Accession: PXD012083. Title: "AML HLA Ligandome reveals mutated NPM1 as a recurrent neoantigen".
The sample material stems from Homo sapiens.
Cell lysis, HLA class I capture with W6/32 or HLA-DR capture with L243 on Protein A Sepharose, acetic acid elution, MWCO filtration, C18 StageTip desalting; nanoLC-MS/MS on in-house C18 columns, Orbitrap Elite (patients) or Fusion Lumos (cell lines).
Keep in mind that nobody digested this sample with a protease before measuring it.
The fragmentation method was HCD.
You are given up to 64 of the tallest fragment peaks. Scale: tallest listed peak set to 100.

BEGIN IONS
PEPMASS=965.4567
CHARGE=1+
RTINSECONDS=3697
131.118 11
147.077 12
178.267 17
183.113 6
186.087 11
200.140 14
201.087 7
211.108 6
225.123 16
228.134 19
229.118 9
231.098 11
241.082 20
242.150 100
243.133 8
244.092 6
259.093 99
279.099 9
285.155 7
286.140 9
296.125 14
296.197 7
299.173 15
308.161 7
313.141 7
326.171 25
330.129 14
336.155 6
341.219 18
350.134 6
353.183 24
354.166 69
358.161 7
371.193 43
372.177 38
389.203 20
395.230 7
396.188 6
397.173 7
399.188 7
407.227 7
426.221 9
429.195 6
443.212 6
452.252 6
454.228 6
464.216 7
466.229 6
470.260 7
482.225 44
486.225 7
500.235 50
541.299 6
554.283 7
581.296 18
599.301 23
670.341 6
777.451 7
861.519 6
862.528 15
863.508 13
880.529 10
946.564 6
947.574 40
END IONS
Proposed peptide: EELQVANY (99%)
Mods: none | Molecular formula: C42H64N10O16 | Explained intensity: 40% | Species: Homo sapiens | Measured neutral mass: 964.449 Da | Residues whose order the peaks leave open: N7-Y8
Labelled peaks:
296.125,y2+
466.229,y4+
259.093,b2+
372.177,b3+
500.235,b4+
599.301,b5+
670.341,b6+
482.225,b4-H2O+
581.296,b5-H2O+
231.098,a2+
285.155,internal VAN
299.173,internal QVA
341.219,internal LQV
353.183,internal ELQ-H2O
371.193,internal ELQ
470.260,internal ELQV